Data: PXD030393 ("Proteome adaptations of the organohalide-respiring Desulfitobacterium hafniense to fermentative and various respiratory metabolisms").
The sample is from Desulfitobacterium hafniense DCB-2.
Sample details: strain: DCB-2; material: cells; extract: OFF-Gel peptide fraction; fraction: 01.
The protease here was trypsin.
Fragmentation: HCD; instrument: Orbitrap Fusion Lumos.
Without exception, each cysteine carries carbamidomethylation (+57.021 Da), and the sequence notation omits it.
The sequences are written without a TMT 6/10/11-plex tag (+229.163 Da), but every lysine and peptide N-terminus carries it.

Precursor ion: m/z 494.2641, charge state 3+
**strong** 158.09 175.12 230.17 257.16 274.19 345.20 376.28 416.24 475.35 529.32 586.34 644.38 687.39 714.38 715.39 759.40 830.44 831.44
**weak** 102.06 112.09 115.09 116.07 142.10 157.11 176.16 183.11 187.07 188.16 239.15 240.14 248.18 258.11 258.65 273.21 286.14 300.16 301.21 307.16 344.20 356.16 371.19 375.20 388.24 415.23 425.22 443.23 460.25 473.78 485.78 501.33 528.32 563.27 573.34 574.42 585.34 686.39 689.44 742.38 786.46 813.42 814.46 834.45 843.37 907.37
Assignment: ADM[Oxidation]NDDVVK
P(correct): 90%
Alternative assignments: none found
Calculated monoisotopic mass: 1479.7645 Da | Intensity explained: 14% | Bonds covered: 7 of 8 | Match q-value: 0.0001 | From protein: Putative cell wall binding repeat 2-containing protein (Dhaf_4483, B8FWI6) | Position in protein: 90-98 | Observed mass: 1479.770 Da
Peak labels:
416.24	b2
475.35	y2
376.28	y1
230.17	tag ion
388.24	a2
843.37	b6-64
907.37	b6
273.21	a1
786.46	y5-18
563.27	b3
574.42	y3
689.44	y4
301.21	b1